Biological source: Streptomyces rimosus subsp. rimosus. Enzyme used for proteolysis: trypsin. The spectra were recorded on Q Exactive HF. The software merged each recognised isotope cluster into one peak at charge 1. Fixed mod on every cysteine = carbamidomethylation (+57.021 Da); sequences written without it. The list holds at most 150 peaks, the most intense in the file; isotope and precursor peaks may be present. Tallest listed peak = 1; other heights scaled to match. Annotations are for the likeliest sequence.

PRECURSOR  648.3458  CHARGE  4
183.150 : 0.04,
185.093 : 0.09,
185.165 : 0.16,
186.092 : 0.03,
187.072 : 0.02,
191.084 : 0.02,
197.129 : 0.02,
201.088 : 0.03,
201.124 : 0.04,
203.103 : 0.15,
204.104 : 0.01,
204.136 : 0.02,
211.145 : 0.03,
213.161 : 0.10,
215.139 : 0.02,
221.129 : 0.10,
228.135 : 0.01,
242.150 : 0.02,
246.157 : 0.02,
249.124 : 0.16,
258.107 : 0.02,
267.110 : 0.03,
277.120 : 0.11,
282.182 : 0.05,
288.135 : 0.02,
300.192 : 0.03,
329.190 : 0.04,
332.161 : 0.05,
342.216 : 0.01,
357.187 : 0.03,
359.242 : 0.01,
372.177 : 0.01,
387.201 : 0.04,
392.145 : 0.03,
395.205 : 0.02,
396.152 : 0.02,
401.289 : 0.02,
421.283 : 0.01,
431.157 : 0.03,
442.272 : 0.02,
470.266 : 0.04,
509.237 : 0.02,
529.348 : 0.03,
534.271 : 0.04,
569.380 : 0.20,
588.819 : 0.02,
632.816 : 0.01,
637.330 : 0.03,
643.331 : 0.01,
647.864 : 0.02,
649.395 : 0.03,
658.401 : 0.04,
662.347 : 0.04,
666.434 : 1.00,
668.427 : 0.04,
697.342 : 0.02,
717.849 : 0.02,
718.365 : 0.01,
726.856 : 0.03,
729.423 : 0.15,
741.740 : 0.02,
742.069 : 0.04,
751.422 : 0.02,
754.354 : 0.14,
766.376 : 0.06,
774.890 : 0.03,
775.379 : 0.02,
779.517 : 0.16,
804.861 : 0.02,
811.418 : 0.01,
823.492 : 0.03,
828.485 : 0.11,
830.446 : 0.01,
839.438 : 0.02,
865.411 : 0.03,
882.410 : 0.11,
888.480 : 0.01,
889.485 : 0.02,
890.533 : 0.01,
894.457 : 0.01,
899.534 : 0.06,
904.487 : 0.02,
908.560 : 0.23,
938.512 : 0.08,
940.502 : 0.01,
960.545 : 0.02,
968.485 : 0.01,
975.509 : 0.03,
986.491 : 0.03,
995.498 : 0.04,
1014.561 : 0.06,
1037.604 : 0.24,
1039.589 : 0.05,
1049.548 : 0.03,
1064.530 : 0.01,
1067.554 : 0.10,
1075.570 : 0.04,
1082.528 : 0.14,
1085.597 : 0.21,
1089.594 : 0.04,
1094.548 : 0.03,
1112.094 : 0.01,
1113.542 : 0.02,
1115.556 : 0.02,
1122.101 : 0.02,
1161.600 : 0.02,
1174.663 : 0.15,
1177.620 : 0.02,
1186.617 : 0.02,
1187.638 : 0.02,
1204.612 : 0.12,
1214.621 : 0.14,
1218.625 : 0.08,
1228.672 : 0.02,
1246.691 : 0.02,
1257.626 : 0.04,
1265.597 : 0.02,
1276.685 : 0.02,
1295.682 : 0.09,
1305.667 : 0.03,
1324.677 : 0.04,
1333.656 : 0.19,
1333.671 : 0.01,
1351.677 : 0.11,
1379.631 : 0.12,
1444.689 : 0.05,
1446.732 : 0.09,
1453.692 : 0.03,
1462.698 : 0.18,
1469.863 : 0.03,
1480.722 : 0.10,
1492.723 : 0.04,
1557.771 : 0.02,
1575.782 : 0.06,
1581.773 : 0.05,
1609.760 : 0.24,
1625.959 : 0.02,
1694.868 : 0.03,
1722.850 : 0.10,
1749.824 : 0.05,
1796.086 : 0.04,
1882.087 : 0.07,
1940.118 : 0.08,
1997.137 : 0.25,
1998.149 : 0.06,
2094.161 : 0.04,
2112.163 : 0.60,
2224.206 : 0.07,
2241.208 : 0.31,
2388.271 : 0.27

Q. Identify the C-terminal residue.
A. That is arginine (R).

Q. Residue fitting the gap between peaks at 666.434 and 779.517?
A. The gap equals 113.083 and corresponds to leucine or isoleucine (L/I), which has a residue mass of 113.084.

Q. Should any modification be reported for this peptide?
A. No.

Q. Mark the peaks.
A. 246.157 is y(2) +AR, 359.242 is y(3) +L, 569.380 is y(5) +PL, 666.434 is y(6) +P, 779.517 is y(7) +L, 908.560 is y(8) +E, 1037.604 is y(9) +E, 1174.663 is y(10) +H, 1469.863 is y(13) +PVV, 1625.959 is y(14) +R, 1940.118 is y(18), 1997.137 is y(19) +G, 2112.163 is y(20) +D, 2241.208 is y(21) +E, 2388.271 is y(22) +F, 830.446 is y(23)(3+) +T, 203.103 is b(2) +TT, 342.216 is y(3)-NH3, 2094.161 is y(20)-H2O, 1112.094 is y(21)-H2O(2+), 185.093 is b(2)-H2O, 332.161 is b(3)-H2O, 1295.682 is parent(2+), 183.150 is internal LP-CO, 197.129 is internal PV, 211.145 is internal LP, 221.129 is internal TF-CO, 249.124 is internal TF, 267.110 is internal HE, 277.120 is internal FE, 372.177 is internal EEL, 392.145 is internal FED, 396.152 is internal HEE, 421.283 is internal LPPL, 509.237 is internal HEEL, 204.104 is b(2) iso1, 1998.149 is y(19) iso1

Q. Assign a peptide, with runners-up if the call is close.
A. TTFEDGGSGLRPVVHEELPPLLAR [99%]

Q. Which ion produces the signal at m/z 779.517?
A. The signal at m/z 779.517 corresponds to y(7), namely the last 7 residues (LPPLLAR), charge 1+.